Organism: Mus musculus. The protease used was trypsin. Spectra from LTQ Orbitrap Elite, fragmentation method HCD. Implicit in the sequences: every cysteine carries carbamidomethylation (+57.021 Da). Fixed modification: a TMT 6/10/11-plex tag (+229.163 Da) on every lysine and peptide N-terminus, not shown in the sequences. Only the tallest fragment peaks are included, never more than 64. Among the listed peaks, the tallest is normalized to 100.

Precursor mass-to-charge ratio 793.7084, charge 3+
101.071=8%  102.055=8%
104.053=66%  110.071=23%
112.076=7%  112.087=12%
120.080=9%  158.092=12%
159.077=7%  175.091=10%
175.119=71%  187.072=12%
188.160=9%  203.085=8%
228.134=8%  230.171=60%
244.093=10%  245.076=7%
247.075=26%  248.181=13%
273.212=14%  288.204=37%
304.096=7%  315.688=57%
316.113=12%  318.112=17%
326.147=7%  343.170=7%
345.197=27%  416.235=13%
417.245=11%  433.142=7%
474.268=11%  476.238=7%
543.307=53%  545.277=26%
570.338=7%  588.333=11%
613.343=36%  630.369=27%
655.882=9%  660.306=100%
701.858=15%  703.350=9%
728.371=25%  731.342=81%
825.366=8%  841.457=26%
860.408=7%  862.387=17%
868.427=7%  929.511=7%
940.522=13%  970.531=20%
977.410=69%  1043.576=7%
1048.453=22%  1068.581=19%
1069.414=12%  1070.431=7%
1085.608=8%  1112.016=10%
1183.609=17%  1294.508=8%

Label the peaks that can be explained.
102.055: imm. E | 104.053: imm. M | 112.087: imm. R-NH3 | 158.092: y1-NH3 | 159.077: internal DA-CO | 175.091: internal AM-CO | 175.119: y1 | 187.072: internal DA | 203.085: internal AM | 228.134: internal GAV | 230.171: tag ion | 244.093: internal DGA | 245.076: internal ED | 247.075: internal MD | 288.204: y2 | 304.096: internal MDG | 315.688: y5++ | 316.113: internal AED | 318.112: internal DAM | 343.170: internal GRE | 345.197: b1 | 416.235: b2 | 417.245: y3 | 433.142: internal DAMD | 543.307: y10++ | 545.277: b3 | 613.343: y5-NH3 | 630.369: y5 | 660.306: b4 | 701.858: y13++ | 703.350: a5 | 728.371: y6-NH3 | 731.342: b5 | 841.457: y7-NH3 | 860.408: y16++ | 862.387: b6 | 940.522: y8-NH3 | 977.410: b7 | 1048.453: b8 | 1068.581: y10-NH3 | 1085.608: y10 | 1183.609: y11-NH3 | 1294.508: b10

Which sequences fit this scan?
DAEDAMDAMDGAVLDGRELR
Conf.: 0.99
Alternative assignments: n/a

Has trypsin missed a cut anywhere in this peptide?
1, after R17.

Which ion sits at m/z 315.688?
At m/z 315.688 the ion is y5++, which denotes the last 5 residues (GRELR), charge 2+.

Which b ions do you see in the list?
b1, b2, b3, b4, b5, b6, b7, b8 and b10.